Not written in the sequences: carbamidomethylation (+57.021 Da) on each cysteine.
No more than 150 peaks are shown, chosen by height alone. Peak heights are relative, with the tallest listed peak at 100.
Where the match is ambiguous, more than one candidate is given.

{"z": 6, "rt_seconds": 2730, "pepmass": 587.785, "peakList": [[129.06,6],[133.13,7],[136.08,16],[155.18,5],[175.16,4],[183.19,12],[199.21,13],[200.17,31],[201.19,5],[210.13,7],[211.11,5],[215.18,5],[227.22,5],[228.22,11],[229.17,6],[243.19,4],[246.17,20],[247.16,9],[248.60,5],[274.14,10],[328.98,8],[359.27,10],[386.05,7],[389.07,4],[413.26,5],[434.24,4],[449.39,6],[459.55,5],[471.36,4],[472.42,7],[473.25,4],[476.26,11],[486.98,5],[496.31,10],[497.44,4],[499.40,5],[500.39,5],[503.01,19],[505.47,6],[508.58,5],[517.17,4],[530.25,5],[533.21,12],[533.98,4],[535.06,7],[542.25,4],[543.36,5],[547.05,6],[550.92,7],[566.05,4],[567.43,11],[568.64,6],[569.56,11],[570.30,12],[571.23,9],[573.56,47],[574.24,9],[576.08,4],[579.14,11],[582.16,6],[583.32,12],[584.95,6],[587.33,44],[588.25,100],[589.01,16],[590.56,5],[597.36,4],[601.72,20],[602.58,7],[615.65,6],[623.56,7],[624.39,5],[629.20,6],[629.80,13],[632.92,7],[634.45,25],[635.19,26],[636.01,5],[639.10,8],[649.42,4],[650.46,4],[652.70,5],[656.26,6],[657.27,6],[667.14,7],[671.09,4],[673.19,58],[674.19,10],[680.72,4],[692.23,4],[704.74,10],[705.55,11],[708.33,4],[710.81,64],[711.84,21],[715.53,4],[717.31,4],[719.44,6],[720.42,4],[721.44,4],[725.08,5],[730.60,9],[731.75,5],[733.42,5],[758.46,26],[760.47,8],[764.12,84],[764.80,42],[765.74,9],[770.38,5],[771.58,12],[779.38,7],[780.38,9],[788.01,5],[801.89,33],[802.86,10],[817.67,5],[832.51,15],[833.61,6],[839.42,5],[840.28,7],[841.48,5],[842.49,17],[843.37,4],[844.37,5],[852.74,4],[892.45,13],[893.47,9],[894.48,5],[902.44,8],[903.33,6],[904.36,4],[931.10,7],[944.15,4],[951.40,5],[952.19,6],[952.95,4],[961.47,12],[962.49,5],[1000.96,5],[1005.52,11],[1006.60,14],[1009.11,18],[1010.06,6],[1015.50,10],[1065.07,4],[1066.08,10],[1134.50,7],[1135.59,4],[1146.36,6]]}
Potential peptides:
  NLNEKDYELLCLDGTRKPVEEYAN(deam)CHLAR (0.98)
PTMs: deamidation on N24 | Molecular formula: C150H237N43O51S2 | Bonds covered: 17 of 28 | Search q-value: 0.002 | Observed mass: 3520.666 Da | Order not fixed by the main ion series: N1-L2, N3-E4, K5-E8, D13-K17, P18-E20
Fragment annotation: y19^3 (764.12), y18^3 (710.81), y17^3 (673.19), y20^3 (801.89), a2 (200.17), y2 (246.17), y17^2 (1009.11), y7 (842.49), Imm-Y (136.08), b8 (1006.60), y6 (771.58), b2 (228.22), y8 (1005.52), y4 (496.31), y3 (359.27), y12^2 (730.60), y5^2 (328.98), b2-18 (210.13), y9 (1134.50), y7 iso1 (843.37), y9 iso1 (1135.59), b4 (471.36), y4 iso1 (497.44), y1 (175.16)

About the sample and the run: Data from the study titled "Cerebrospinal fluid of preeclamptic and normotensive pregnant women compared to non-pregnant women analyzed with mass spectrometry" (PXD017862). Sample origin: Homo sapiens. The sample: material: cerebrospinal fluid. Digestion protease: trypsin. Fragmentation was carried out by HCD, with Orbitrap Fusion Lumos as the instrument. Low-resolution MS/MS; allow 0.5 m/z on fragment masses.